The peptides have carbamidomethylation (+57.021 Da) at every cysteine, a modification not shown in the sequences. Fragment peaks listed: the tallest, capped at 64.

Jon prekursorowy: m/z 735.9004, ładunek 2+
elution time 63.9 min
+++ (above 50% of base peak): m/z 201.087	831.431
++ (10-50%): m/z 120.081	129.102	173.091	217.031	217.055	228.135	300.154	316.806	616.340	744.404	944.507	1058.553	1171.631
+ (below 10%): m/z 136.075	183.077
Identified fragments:
y5 616.340
y6 744.404
y7 831.431
y8 944.507
y9 1058.553
y10 1171.631
b2 201.087
b3 300.154
b2-H2O 183.077
a2 173.091
internal LN 228.135
Proposed peptide: EAVLNISQVEVNR (99%)
Modified residues: none
Formula: C62H107N19O22
Mass error: +1.7 ppm
Bonds covered: 7 of 12
From protein: Replication restart protein PriA (priA, A0AAX1JZV9)
Residues: 230-242
Organism: Streptococcus mutans

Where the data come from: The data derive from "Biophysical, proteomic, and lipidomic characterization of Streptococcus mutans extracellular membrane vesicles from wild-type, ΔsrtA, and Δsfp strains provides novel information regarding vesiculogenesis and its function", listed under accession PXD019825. Taxon: Streptococcus mutans serotype C. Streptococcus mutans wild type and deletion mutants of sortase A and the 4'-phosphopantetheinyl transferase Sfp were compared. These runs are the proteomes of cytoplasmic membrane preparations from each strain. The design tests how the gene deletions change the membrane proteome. The peptides come from proteins digested with trypsin. Data were collected on Q Exactive HF.